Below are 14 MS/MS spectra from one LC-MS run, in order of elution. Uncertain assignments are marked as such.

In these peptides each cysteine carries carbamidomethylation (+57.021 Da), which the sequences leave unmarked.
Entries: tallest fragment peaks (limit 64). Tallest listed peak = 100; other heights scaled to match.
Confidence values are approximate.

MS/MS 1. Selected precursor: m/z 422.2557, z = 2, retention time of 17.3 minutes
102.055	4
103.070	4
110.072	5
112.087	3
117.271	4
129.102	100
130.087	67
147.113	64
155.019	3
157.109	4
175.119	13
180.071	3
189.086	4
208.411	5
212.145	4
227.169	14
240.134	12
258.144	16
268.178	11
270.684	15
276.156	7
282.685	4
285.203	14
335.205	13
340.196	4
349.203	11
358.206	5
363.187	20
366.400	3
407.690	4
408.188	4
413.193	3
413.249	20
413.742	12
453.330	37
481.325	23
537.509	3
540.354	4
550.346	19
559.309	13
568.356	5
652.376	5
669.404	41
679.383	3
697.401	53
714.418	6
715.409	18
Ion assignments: y1 (147.113), y2 (276.156), y3 (363.187), y5 (559.309), b2 (285.203), b4 (481.325), b5 (568.356), b6 (697.401), b6++ (349.203), y1-H2O (129.102), y1-NH3 (130.087), y2-H2O (258.144), b2-NH3 (268.178), b5-H2O (550.346), b6-H2O (679.383), b6-H2O++ (340.196), a4 (453.330), a6 (669.404), precursor-H2O++ (413.249), precursor-NH3++ (413.742), imm E (102.055), imm R-NH3 (112.087)
Likeliest peptide: RKPVSEK
Match probability: 95%
Lower-ranked matches: nothing close

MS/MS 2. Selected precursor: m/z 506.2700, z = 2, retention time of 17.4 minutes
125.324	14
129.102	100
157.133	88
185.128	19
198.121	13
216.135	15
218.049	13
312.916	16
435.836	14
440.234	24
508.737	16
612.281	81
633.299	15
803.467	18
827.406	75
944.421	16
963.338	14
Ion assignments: y3 (440.234), y5 (612.281), y7 (827.406), b2 (185.128), a2 (157.133), int(SK) (216.135)
Likeliest peptide: AISKGDQHR
Match probability: 90%
Lower-ranked matches: nothing close

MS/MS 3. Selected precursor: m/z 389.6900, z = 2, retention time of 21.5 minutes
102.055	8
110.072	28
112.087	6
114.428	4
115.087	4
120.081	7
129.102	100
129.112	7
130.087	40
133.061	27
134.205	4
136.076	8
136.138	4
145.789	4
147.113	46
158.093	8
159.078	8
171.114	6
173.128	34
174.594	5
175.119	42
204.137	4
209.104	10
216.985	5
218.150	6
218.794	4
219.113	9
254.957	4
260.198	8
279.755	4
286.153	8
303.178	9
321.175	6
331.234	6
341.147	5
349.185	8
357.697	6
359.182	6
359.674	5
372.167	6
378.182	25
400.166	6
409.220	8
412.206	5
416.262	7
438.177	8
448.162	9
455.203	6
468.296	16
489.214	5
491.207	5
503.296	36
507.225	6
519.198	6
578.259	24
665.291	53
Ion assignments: y1 (147.113), y2 (218.150), y3 (378.182), y4 (507.225), y5 (578.259), y6 (665.291), y1-H2O (129.102), y1-NH3 (130.087), y4-H2O (489.214), a2 (173.128), imm E (102.055)
Likeliest peptide: LSAECAK
Match probability: 90%
Lower-ranked matches: nothing close

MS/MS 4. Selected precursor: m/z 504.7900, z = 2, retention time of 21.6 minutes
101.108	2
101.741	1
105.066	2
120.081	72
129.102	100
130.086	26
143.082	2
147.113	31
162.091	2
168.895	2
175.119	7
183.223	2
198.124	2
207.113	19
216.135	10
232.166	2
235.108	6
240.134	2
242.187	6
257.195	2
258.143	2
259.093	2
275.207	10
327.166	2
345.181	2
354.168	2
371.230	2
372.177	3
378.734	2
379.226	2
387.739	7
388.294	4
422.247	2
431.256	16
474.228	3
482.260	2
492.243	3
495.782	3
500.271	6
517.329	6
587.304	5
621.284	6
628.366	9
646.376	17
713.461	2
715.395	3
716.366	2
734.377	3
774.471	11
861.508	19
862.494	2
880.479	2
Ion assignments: y1 (147.113), y2 (275.207), y3 (388.294), y4 (517.329), y5 (646.376), y6 (774.471), y6++ (387.739), y7 (861.508), y7++ (431.256), b2 (235.108), b4 (492.243), b5 (621.284), b6 (734.377), y1-H2O (129.102), y1-NH3 (130.086), y2-H2O (257.195), y5-H2O (628.366), y6-H2O++ (378.734), y6-NH3++ (379.226), y7-H2O++ (422.247), b4-H2O (474.228), b6-H2O (716.366), a2 (207.113), precursor-H2O++ (495.782), int(SK-H2O) (198.124), int(SK) (216.135), int(KE-H2O) (240.134), int(LK) (242.187), int(KE) (258.143), int(EE) (259.093), int(EEL-H2O) (354.168), int(ELK) (371.230), int(EEL) (372.177), int(KEEL) (500.271), imm K (101.108), imm F (120.081)
Likeliest peptide: FSKEELKK
Match probability: 99%
Lower-ranked matches: nothing close

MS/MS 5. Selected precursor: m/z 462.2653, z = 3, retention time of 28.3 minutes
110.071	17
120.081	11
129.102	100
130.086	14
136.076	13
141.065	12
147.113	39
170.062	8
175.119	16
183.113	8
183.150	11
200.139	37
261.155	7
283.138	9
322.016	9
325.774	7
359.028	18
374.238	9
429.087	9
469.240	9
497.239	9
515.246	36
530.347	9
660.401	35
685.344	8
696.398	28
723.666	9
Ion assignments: y1 (147.113), y2 (261.155), y3 (374.238), y6 (660.401), b5 (515.246), y1-H2O (129.102), y1-NH3 (130.086), b5-H2O (497.239)
Likeliest peptide: KEAADPLASKLNK
Match probability: 90%
Lower-ranked matches: nothing close

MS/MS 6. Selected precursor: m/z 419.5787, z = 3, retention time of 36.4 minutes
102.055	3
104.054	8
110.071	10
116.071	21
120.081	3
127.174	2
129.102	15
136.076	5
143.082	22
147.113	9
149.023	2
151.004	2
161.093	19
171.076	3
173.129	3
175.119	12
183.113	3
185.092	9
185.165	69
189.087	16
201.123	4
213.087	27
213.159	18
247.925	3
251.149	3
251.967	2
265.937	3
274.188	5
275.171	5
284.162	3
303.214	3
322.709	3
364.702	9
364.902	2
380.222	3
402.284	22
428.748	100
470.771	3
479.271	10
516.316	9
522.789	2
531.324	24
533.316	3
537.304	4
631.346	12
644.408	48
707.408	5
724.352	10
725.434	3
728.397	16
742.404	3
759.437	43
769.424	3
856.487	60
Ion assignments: y1 (147.113), y2 (303.214), y3 (402.284), y4 (531.324), y5 (644.408), y5++ (322.709), y6 (759.437), y6++ (380.222), y7 (856.487), y7++ (428.748), y8++ (479.271), y9++ (522.789), b2 (213.159), y1-H2O (129.102), y6-NH3 (742.404), a2 (185.165), int(ST-CO) (161.093), int(ST-H2O) (171.076), int(LS-CO) (173.129), int(LS-H2O) (183.113), int(PD-CO) (185.092), int(ST) (189.087), int(LS) (201.123), int(PD) (213.087), imm E (102.055)
Likeliest peptide: VLSTPDLEVRK
Match probability: 99%
Lower-ranked matches: nothing close

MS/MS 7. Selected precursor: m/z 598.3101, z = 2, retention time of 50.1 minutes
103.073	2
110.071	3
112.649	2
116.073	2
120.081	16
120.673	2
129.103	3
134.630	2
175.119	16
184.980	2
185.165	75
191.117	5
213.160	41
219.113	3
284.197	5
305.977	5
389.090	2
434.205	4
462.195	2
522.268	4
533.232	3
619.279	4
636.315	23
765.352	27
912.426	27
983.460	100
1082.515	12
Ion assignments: y1 (175.119), y4 (522.268), y5 (636.315), y6 (765.352), y7 (912.426), y8 (983.460), b2 (213.160), b3 (284.197), y3-NH3 (434.205), y5-NH3 (619.279), a2 (185.165), int(AF-CO) (191.117), int(AF) (219.113), int(AFEN) (462.195), imm F (120.081)
Likeliest peptide: IVAFENAFER
Match probability: 99%
Lower-ranked matches: nothing close

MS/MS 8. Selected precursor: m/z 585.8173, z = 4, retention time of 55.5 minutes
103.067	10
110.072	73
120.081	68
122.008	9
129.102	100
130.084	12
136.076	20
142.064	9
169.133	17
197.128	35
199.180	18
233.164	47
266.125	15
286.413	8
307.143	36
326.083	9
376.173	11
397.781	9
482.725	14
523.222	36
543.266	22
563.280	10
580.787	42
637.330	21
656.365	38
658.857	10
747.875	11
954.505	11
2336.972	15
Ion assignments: y2 (307.143), y4 (543.266), y5 (656.365), y8 (954.505), b2 (266.125), b4 (523.222), b8++ (482.725), b10++ (580.787), b11++ (637.330), y1-H2O (129.102), y1-NH3 (130.084), b3-H2O (376.173), int(PV-CO) (169.133), int(PV) (197.128), imm H (110.072)
Likeliest peptide: HQQEPTKDPVILNALLHVCK
Match probability: 90%
Lower-ranked matches: nothing close

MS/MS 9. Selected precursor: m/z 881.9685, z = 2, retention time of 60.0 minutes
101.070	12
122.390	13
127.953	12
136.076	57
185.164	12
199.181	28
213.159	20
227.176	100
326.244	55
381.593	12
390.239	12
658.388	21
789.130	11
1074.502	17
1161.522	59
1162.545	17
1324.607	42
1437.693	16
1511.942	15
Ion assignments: y5 (658.388), y9 (1074.502), y10 (1161.522), y11 (1324.607), y12 (1437.693), b2 (227.176), b3 (326.244), a2 (199.181), int(LV-CO) (185.164), int(LV) (213.159), imm Q (101.070), imm Y (136.076)
Likeliest peptide: LLVLYSGEDDELLQR
Match probability: 90%
Lower-ranked matches: nothing close

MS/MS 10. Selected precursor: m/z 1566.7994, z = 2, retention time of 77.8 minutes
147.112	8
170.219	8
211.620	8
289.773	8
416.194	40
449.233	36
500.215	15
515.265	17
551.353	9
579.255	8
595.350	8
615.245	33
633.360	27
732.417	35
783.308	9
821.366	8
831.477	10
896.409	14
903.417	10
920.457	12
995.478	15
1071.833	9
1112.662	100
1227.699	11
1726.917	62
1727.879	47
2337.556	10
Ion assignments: y1 (147.112), y4 (449.233), y6 (633.360), y7 (732.417), y8 (831.477), y11 (1112.662), y12 (1227.699), y16 (1726.917), b4 (416.194), b5 (515.265), b8 (920.457), b8-NH3 (903.417), int(LPCE) (500.215), int(PALVVA) (551.353), int(PCEID) (615.245)
Likeliest peptide: VAMNVYELSSAAGLPCEIDPALVVALSSQK
Match probability: 90%
Lower-ranked matches: nothing close

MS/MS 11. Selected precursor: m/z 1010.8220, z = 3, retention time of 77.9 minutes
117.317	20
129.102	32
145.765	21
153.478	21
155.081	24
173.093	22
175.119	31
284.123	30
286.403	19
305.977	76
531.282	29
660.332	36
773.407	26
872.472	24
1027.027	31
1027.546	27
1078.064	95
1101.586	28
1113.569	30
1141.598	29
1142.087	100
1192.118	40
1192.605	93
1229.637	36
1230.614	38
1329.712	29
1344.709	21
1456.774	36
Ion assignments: y1 (175.119), y5 (531.282), y6 (660.332), y7 (773.407), y8 (872.472), y11 (1229.637), y13 (1456.774), y19++ (1027.027), y22++ (1141.598), y23++ (1192.118), b2 (173.093), b2-H2O (155.081), b3-H2O (284.123)
Likeliest peptide: ATEDCATGATGPELEAKVEEVVLEAIGDR
Match probability: 90%
Lower-ranked matches: nothing close

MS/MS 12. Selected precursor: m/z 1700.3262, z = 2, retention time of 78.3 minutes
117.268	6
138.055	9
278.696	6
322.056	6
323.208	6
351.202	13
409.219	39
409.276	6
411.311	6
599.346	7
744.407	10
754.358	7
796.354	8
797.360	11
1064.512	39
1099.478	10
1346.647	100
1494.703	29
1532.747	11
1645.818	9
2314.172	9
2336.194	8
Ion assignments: y3 (409.219), y6 (797.360), y9 (1064.512), y12 (1346.647), y14 (1532.747), y15 (1645.818), b9-H2O (744.407), int(PPGV) (351.202)
Likeliest peptide: LGPGSPPGVWVCSTDMLLSVPANPGISWDSFR
Match probability: 60%
Lower-ranked matches: nothing close

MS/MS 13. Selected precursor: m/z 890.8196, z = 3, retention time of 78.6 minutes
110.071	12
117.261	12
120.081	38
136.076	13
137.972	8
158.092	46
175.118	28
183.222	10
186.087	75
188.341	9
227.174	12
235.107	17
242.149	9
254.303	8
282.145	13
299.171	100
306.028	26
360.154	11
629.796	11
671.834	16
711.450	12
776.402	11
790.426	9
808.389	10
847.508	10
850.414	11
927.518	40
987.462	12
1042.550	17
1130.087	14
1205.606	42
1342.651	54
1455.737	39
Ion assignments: y1 (175.118), y6 (711.450), y8 (927.518), y9 (1042.550), y10 (1205.606), y11 (1342.651), y11++ (671.834), y12 (1455.737), y19++ (1130.087), b2 (186.087), b3 (299.171), y13-NH3++ (776.402), b3-NH3 (282.145), a2 (158.092), int(IL) (227.174), imm H (110.071), imm F (120.081), imm Y (136.076)
Likeliest peptide: NAILFETISLIIHYDSEPNLLVR
Match probability: 90%
Lower-ranked matches: nothing close

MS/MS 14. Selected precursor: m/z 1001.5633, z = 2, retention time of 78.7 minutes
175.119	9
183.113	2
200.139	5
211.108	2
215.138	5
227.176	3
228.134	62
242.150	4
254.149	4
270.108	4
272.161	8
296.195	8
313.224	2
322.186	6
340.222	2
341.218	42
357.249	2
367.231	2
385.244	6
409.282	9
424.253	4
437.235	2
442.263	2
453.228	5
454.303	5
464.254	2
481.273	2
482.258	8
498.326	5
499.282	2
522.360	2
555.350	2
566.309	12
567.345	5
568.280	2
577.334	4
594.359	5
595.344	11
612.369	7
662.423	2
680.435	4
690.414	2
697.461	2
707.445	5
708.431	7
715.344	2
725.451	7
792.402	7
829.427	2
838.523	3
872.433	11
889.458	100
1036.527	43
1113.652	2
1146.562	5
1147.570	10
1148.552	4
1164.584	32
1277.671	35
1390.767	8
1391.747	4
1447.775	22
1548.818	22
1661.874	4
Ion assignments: y1 (175.119), y2 (322.186), y3 (453.228), y4 (566.309), y6 (792.402), y7 (889.458), y8 (1036.527), y9 (1164.584), y10 (1277.671), y11 (1390.767), y12 (1447.775), y13 (1548.818), b2 (228.134), b3 (341.218), b4 (454.303), b5 (555.350), b6 (612.369), b7 (725.451), b10 (1113.652), y7-NH3 (872.433), y9-H2O (1146.562), y9-NH3 (1147.570), b2-NH3 (211.108), b6-H2O (594.359), b6-NH3 (595.344), b7-H2O (707.445), b7-NH3 (708.431), a2 (200.139), a3 (313.224), a7 (697.461), int(LT) (215.138), int(LL) (227.176), int(LQ) (242.150), int(LTG-H2O) (254.149), int(LTG) (272.161), int(LLTG) (385.244), int(PPEL) (437.235), int(NLLT) (442.263), int(PPELM) (568.280), int(PPELMF) (715.344)
Likeliest peptide: LNLLTGLLQFPPELMFR
Match probability: 99%
Lower-ranked matches: nothing close

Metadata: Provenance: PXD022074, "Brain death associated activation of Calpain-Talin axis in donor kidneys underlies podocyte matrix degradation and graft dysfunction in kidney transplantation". The sample is from Homo sapiens. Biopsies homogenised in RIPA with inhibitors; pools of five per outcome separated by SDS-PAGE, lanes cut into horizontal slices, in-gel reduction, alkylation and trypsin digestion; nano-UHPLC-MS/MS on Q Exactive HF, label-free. The sample: run type: fraction series; material: kidney cortex biopsy, pooled; fraction: gel slice 07. Proteins were digested with trypsin. The mass spectrometer was Q Exactive HF.